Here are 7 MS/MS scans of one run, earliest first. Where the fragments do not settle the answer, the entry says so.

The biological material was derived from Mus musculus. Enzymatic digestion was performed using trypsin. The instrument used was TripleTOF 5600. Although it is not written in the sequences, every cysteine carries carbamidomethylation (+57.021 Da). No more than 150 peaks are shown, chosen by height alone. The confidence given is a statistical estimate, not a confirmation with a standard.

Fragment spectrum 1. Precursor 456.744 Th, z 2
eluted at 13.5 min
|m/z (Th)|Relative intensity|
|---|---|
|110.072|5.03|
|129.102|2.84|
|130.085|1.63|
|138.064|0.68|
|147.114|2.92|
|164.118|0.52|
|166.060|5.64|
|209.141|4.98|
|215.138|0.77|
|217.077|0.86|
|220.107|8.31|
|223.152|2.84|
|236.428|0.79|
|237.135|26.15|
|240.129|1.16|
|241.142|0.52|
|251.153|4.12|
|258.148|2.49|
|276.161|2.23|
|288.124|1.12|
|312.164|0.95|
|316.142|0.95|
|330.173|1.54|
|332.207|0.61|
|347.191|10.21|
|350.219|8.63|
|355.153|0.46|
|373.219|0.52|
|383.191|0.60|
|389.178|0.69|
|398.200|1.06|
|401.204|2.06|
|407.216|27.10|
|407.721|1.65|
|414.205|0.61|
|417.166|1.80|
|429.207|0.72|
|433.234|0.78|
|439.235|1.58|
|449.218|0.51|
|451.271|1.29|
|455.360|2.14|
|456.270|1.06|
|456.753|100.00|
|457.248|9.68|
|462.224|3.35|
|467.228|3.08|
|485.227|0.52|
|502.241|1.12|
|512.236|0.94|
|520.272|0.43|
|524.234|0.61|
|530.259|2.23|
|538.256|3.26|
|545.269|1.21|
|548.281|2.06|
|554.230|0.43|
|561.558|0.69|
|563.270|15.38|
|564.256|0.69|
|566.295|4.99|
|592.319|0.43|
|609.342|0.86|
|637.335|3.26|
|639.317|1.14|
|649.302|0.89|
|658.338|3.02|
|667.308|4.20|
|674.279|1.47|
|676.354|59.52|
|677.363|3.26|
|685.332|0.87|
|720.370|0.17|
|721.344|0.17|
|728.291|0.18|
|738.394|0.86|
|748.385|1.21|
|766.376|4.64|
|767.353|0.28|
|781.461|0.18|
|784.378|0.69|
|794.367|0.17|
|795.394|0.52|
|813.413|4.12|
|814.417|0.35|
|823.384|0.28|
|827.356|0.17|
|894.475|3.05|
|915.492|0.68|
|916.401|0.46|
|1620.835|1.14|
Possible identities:
#1 VHLTDAEK	0.99
Elemental formula: C39H65N11O14; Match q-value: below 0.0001; Precursor neutral mass: 911.473 Da
Ions assigned:
- y1+, 147.11
- y2+, 276.16
- y3+, 347.19
- y4+, 462.22
- y5+, 563.27
- y6+, 676.35
- y7+, 813.41
- y7++, 407.22
- b2+, 237.14
- b3+, 350.22
- b4+, 451.27
- b5+, 566.30
- b6+, 637.34
- b7+, 766.38
- y1-H2O+, 129.10
- y1-NH3+, 130.09
- y2-H2O+, 258.15
- y3-NH3+, 330.17
- y5-H2O+, 545.27
- y6-H2O+, 658.34
- y7-H2O+, 795.39
- y7-H2O++, 398.20
- b3-H2O+, 332.21
- b5-H2O+, 548.28
- a2+, 209.14
- a6+, 609.34
- int(LT), 215.14
- int(HL), 251.15
- int(LTDA), 401.20
- int(TDAE), 417.17
- int(HLTD), 467.23
- Imm-H, 110.07
- y7++ isotope, 407.72
- y6+ isotope, 677.36
- y7+ isotope, 814.42

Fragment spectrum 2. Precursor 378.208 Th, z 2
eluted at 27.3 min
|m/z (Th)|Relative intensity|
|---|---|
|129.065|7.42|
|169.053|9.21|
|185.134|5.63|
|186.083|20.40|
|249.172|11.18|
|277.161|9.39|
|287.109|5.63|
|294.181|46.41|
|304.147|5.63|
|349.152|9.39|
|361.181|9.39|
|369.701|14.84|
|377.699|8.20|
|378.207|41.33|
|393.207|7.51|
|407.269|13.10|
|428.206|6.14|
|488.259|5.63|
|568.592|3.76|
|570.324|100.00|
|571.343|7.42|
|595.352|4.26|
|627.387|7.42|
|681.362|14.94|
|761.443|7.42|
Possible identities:
#1 SGFGIFK	0.75
#2 something unlisted	0.25
Precursor neutral mass: 754.401 Da
Ions assigned:
- y2+, 294.18
- y3+, 407.27
- b4+, 349.15
- prec-NH3++, 369.70
- prec++, 378.21

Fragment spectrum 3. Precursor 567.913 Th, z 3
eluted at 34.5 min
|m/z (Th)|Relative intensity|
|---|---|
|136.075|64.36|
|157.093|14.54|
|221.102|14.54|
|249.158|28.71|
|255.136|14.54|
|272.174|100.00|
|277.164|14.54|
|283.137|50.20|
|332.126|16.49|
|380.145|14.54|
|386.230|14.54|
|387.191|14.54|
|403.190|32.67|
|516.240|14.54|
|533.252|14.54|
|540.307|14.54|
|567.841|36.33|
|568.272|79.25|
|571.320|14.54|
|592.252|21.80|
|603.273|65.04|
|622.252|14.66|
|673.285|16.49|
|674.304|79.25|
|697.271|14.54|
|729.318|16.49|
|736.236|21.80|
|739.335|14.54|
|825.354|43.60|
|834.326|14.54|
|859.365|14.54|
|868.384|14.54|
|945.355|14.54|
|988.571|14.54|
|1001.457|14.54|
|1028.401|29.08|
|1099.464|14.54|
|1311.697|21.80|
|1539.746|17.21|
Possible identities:
#1 YISGFGNECASEDPR	0.90
Elemental formula: C71H104N20O27S; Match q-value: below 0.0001; Precursor neutral mass: 1700.717 Da
Ions assigned:
- y2+, 272.17
- y3+, 387.19
- y4+, 516.24
- y5+, 603.27
- y6+, 674.30
- y7+, 834.33
- b7+, 739.34
- b8+, 868.38
- b9+, 1028.40
- b10+, 1099.46
- y8-H2O+, 945.36
- b4-H2O+, 403.19
- a2+, 249.16
- Imm-Y, 136.08

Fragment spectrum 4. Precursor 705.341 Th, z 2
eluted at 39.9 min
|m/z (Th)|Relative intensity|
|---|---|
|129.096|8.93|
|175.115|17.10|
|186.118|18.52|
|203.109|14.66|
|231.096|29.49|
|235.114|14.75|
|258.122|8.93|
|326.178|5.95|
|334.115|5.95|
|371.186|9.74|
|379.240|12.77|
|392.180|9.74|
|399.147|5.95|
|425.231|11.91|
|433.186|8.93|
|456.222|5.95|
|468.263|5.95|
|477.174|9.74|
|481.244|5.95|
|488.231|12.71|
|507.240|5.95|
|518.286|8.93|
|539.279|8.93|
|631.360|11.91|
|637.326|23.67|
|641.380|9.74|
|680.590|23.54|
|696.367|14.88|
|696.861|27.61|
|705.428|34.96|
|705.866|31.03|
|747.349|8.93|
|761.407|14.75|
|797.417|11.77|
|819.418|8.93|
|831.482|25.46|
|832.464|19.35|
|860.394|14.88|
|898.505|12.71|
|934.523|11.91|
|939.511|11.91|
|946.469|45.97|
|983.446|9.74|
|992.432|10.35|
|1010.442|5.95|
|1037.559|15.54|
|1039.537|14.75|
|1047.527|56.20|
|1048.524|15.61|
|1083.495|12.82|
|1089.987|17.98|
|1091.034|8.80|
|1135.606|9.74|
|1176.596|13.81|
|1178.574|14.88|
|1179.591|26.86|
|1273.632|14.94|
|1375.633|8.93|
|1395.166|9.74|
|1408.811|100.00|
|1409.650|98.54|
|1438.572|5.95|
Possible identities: none found
Precursor neutral mass: 1408.667 Da

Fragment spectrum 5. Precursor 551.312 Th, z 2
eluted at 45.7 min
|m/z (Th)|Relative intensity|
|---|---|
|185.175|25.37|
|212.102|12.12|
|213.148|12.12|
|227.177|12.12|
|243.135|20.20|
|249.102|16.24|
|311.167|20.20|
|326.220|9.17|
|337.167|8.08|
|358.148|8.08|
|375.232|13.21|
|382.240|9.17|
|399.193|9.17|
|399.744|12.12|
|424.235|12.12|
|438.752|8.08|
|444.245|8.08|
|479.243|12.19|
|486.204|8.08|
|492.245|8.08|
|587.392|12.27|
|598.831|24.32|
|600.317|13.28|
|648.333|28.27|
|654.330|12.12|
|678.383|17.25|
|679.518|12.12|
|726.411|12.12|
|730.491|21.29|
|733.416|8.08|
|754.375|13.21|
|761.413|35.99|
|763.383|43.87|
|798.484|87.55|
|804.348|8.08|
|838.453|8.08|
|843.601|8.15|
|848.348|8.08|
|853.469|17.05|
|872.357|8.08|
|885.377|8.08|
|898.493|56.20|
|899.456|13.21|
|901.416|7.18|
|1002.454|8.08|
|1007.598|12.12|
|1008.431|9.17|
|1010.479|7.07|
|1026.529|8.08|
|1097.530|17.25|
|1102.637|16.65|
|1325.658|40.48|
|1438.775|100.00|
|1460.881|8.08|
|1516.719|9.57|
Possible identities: not identified
Precursor neutral mass: 1100.609 Da

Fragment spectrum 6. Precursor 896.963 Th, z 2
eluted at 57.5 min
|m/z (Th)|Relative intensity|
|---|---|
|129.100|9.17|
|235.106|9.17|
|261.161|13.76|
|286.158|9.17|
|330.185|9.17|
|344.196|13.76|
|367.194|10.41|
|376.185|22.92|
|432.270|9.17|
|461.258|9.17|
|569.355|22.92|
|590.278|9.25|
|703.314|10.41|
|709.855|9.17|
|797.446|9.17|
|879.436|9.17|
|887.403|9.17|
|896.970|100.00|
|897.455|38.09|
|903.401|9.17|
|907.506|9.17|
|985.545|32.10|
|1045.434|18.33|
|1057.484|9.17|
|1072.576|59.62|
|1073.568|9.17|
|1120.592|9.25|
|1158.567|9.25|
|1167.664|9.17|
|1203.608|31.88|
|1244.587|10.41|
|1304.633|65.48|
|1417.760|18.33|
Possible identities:
#1 LDFLTMSSTDLHTALK	0.85
#2 something unlisted	0.15
Elemental formula: C79H129N19O26S; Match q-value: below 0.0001; Precursor neutral mass: 1791.911 Da
Ions assigned:
- y7+, 797.45
- y9+, 985.55
- y10+, 1072.58
- y11+, 1203.61
- y12+, 1304.63
- y13+, 1417.76
- b3+, 376.19
- prec++, 896.97
- int(FL), 261.16

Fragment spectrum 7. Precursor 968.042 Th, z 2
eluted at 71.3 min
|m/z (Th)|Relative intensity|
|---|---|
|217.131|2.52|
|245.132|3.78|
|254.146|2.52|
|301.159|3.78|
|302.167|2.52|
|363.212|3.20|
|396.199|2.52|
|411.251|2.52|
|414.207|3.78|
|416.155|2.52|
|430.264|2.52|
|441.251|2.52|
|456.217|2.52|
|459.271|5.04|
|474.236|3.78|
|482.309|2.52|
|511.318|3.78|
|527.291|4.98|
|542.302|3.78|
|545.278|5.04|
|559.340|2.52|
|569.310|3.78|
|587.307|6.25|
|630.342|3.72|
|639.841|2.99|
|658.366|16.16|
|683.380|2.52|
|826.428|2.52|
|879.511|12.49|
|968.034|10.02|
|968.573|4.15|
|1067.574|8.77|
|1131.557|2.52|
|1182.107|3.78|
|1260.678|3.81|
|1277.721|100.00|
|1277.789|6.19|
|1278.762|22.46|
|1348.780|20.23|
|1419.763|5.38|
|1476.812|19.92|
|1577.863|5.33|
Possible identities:
#1 LMITGAAPISTPVLTFFR	0.90
Elemental formula: C91H147N21O23S; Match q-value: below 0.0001; Precursor neutral mass: 1934.069 Da
Ions assigned:
- y5+, 683.38
- y7+, 879.51
- y9+, 1067.57
- y11+, 1277.72
- y12+, 1348.78
- y14+, 1476.81
- y15+, 1577.86
- b2+, 245.13
- b4+, 459.27
- b7+, 658.37
- y11-NH3+, 1260.68
- b4-H2O+, 441.25
- b6-H2O+, 569.31